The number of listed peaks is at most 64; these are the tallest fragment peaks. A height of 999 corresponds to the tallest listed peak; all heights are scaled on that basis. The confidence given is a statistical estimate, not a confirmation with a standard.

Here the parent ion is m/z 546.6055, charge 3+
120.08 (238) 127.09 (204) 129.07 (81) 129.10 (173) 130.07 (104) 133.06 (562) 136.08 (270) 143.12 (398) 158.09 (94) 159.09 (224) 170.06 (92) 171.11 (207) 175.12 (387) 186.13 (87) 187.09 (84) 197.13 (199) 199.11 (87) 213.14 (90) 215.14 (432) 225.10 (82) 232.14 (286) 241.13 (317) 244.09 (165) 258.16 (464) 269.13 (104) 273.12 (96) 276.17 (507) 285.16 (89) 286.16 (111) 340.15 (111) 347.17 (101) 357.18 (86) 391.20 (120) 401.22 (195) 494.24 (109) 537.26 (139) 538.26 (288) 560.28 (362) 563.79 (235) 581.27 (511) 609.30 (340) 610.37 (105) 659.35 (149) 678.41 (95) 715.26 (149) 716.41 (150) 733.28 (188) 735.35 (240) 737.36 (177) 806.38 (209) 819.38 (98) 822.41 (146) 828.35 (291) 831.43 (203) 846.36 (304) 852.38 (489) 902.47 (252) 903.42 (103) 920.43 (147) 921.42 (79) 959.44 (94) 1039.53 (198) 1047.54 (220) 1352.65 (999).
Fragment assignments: 175.12 = y1, 716.41 = y7, 831.43 = y8, 902.47 = y9, 1039.53 = y10, 563.79 = y11²⁺, 1352.65 = y13, 286.16 = b2, 158.09 = y1-NH3, 494.24 = b4-H2O, 581.27 = b5-H2O, 258.16 = a2, 273.12 = int SNA, 159.09 = imm(W)
Top candidate: WVPESHADSNAGLVR [very high]
Mods: none
Intensity explained: 29%
Cleavages seen: 7 of 14
Protein match: 6-phosphogluconolactonase (pgl, Q9X2N2)
Taxon: Pseudomonas aeruginosa
Precursor neutral mass: 1636.795 Da
Residues whose order the peaks leave open: W1-V2, P3-E4, S9-V14

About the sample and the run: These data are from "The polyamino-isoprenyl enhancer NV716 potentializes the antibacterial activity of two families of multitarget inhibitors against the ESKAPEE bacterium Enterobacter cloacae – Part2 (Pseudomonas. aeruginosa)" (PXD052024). The biological source of the sample is Pseudomonas aeruginosa BWHPSA046. Sample conditions: strain: PAO1; material: total cell lysate; extract: streptavidin enrichment of desthiobiotin-clicked proteins. The protease here was trypsin. For these measurements the instrument was Q Exactive Plus. Fragments with a clear isotope pattern were recalculated as singly charged ions.